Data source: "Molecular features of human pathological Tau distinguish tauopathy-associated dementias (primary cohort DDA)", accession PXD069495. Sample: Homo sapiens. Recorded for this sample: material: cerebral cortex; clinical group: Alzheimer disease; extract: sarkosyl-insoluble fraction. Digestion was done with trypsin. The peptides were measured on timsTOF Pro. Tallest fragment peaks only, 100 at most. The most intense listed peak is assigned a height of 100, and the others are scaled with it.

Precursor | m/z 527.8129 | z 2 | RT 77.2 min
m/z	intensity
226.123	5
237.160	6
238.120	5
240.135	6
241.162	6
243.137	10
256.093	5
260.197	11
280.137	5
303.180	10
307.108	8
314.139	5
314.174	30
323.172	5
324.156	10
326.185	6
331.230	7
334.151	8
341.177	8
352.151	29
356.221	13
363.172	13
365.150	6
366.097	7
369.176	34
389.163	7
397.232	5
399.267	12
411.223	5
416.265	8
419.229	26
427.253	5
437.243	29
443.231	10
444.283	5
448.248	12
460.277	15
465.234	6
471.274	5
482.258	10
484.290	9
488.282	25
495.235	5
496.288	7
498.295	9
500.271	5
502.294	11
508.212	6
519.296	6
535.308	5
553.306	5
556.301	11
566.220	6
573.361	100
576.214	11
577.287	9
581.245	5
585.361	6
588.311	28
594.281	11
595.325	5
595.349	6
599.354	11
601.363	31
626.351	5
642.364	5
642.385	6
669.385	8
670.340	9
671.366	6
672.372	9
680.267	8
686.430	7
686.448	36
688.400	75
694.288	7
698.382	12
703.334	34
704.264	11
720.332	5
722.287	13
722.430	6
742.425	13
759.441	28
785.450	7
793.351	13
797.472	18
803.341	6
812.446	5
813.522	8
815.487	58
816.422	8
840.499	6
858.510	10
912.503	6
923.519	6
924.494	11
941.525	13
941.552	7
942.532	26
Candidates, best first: {"(-17.03)-QLGSLIEALK": 0.99}
Mods: cyclisation to pyroglutamate on the N-terminus; Mass error: +4.0 ppm; Intensity explained: 24%; Bonds covered: 5 of 9; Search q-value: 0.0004; Precursor neutral mass: 1053.611 Da; Order not shown by the fragments: Q1-S4, L9-K10
Peak identities: y2 260.197, int. IEA 314.174, y3 331.230, b4-17 352.151, int. LIE 356.221, b4 369.176, int. LIEA 427.253, y4 460.277, b5-17 465.234, b5 482.258, precursor-17(2+) 519.296, y5 573.361, b6 595.349, y6 686.448